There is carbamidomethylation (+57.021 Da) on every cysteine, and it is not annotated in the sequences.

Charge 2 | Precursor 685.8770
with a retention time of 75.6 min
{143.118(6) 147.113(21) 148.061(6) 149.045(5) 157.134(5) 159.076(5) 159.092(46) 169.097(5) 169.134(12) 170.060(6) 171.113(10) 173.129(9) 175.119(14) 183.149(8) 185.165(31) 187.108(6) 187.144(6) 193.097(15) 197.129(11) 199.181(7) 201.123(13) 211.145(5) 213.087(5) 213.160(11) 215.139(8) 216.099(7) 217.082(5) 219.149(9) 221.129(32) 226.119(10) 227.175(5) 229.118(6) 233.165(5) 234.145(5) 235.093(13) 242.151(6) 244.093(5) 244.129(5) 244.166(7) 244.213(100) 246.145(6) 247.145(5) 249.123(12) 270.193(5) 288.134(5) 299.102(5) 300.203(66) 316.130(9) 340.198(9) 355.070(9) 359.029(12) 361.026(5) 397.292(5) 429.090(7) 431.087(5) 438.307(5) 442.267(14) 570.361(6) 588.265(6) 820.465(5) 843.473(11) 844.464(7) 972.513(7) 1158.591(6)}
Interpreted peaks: 246.15 is y2, 442.27 is y4, 570.36 is y5, 843.47 is y7, 972.51 is y8, 1158.59 is y9, 213.16 is b2, 229.12 is y2-NH3, 185.17 is a2, 159.09 is W immonium
Top candidate: LVWESWKPVLN
Match probability: 0.99
Other possibilities: nothing close
Molecular formula: C67H99N15O16 | Calculated mass: 1369.7394 Da | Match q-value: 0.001 | Protein match: K Homology domain-containing protein (EHI_004770, C4M073) | Protein positions: 223-233 | Organism: Entamoeba histolytica | Residues whose order the peaks leave open: L1-V2, S5-W6, P8-V9, L10-N11

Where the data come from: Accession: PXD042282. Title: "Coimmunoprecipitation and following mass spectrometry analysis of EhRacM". Material from Entamoeba histolytica HM-1:IMSS was analysed. Sample details: strain: HM-1:IMSS; material: trophozoites; genotype: empty vector (pEhEx-HA mock); treatment: DSP crosslinking; medium: BIS medium; extract: anti-HA co-immunoprecipitation eluate. Enzyme used for proteolysis: trypsin. Data acquired on Orbitrap Fusion Lumos.